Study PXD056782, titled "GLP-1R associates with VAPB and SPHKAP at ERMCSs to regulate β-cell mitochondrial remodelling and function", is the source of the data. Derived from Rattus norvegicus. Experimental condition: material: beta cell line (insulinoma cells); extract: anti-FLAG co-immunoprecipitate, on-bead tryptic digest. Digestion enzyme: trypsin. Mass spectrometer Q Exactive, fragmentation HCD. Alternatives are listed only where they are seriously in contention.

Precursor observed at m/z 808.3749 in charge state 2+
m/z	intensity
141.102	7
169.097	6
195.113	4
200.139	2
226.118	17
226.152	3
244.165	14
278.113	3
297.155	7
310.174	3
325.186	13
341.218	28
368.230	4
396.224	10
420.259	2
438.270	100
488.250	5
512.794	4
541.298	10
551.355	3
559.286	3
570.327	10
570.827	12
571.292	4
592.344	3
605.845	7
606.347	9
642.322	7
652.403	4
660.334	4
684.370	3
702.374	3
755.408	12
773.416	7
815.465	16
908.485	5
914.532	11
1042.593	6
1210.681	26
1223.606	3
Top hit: NYDPMSPAGAAPPAEK
Reliability: fairly confident
Formula: C70H106N18O24S
Error: +0.3 ppm
Explained intensity: 5%
Bond coverage: 4 of 15
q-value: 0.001
Stretches of unproven order: N1-Y2, P4-S6, P7-A11, P12-K16
Interpreted peaks:
141.102	7	n/a
169.097	6	n/a
195.113	4	n/a
200.139	2	n/a
226.118	17	n/a
226.152	3	n/a
244.165	14	n/a
278.113	3	b2
297.155	7	n/a
310.174	3	n/a
325.186	13	n/a
341.218	28	n/a
368.230	4	n/a
396.224	10	n/a
420.259	2	n/a
438.270	100	n/a
488.250	5	n/a
512.794	4	n/a
541.298	10	y5
551.355	3	n/a
559.286	3	n/a
570.327	10	n/a
570.827	12	n/a
571.292	4	n/a
592.344	3	n/a
605.845	7	n/a
606.347	9	n/a
642.322	7	n/a
652.403	4	n/a
660.334	4	n/a
684.370	3	n/a
702.374	3	n/a
755.408	12	n/a
773.416	7	n/a
815.465	16	n/a
908.485	5	y10
914.532	11	n/a
1042.593	6	n/a
1210.681	26	n/a
1223.606	3	y13